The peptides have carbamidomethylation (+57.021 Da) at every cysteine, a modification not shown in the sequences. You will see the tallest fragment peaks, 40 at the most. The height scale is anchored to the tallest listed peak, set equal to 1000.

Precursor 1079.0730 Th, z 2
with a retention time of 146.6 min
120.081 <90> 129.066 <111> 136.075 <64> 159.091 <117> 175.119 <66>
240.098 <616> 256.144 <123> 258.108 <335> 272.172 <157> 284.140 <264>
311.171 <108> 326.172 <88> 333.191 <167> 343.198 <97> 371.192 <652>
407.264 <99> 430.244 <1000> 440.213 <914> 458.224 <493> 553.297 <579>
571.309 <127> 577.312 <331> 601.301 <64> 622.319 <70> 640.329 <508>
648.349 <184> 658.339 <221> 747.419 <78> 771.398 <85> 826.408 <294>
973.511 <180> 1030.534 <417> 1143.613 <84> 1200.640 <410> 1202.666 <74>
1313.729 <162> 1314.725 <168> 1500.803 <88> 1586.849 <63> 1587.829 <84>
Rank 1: (+42.01)-SQLSLSWLGLGPEVAFPWK - 99%
Elemental formula: C104H153N23O27 | Monoisotopic mass: 2156.1306 Da | Precursor mass error: +0.4 ppm | Backbone bonds with an ion: 15 of 18 | Source protein: Leukotriene-B4 omega-hydroxylase 3 (Cyp4f14, Q9EP75) | Protein positions: 2-20 | Taxon: Mus musculus
Labelled peaks: 333.191: y2 | 430.244: y3 | 577.312: y4 | 648.349: y5 | 747.419: y6 | 973.511: y8 | 1030.534: y9 | 1143.613: y10 | 1200.640: y11 | 1313.729: y12 | 258.108: b2 | 371.192: b3 | 458.224: b4 | 571.309: b5 | 658.339: b6 | 240.098: b2-H2O | 440.213: b4-H2O | 553.297: b5-H2O | 640.329: b6-H2O | 826.408: b7-H2O | 343.198: a3 | 256.144: int(PW-CO) | 284.140: int(PW) | 326.172: int(PEV) | 120.081: Imm-F | 159.091: Imm-W | 1314.725: y12 13C

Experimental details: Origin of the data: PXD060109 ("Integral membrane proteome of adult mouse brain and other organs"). Sample organism: Mus musculus. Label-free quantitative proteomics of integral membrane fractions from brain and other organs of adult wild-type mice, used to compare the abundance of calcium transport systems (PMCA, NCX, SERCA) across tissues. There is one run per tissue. The sample: genotype: wild type; material: intestine; extract: integral membrane fraction (carbonate-extracted); time: adult. The digest was prepared with trypsin.